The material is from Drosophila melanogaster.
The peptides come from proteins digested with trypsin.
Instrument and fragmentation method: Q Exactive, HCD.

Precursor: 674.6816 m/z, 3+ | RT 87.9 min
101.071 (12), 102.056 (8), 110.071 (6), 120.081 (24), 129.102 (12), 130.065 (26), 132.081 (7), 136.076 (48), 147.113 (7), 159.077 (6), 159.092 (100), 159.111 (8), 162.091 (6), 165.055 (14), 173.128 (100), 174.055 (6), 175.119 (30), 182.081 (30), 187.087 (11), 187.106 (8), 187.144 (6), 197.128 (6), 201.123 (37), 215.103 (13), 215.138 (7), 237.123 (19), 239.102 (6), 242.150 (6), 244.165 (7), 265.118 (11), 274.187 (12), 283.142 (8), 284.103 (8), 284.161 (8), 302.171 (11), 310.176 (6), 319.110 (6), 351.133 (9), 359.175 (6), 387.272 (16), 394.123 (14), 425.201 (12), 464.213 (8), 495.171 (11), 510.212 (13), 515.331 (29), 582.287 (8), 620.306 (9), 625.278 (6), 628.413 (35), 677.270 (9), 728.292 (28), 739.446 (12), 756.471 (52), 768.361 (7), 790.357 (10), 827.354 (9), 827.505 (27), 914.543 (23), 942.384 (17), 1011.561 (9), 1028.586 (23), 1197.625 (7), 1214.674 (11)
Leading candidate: SLTYDDLWNSAQLQLVR (99%)
Molecular formula: C90H140N24O29 | Theoretical neutral mass: 2021.0218 Da | Neutral mass: 2021.023 Da | Stretches of unproven order: S1-L2, Y4-L7
Explained peaks:
101.071 12 imm Q
102.056 8 n/a
110.071 6 n/a
120.081 24 n/a
129.102 12 n/a
130.065 26 n/a
132.081 7 n/a
136.076 48 imm Y
147.113 7 n/a
159.077 6 internal-SA
159.092 100 imm W
159.111 8 n/a
162.091 6 n/a
165.055 14 n/a
173.128 100 a(2)
174.055 6 n/a
175.119 30 y(1)
182.081 30 n/a
187.087 11 n/a
187.106 8 n/a
187.144 6 internal-LT-CO
197.128 6 internal-LT-H2O
201.123 37 b(2)
215.103 13 n/a
215.138 7 internal-LT
237.123 19 internal-TY-CO
239.102 6 n/a
242.150 6 internal-QL
244.165 7 n/a
265.118 11 internal-TY
274.187 12 y(2)
283.142 8 n/a
284.103 8 n/a
284.161 8 b(3)-H2O
302.171 11 b(3)
310.176 6 n/a
319.110 6 n/a
351.133 9 n/a
359.175 6 n/a
387.272 16 y(3)
394.123 14 internal-YDD
425.201 12 n/a
464.213 8 n/a
495.171 11 internal-TYDD
510.212 13 n/a
515.331 29 y(4)
582.287 8 n/a
620.306 9 n/a
625.278 6 n/a
628.413 35 y(5)
677.270 9 n/a
728.292 28 n/a
739.446 12 y(6)-NH3
756.471 52 y(6)
768.361 7 n/a
790.357 10 b(7)-H2O
827.354 9 n/a
827.505 27 y(7)
914.543 23 y(8)
942.384 17 n/a
1011.561 9 y(9)-NH3
1028.586 23 y(9)
1197.625 7 n/a
1214.674 11 y(10)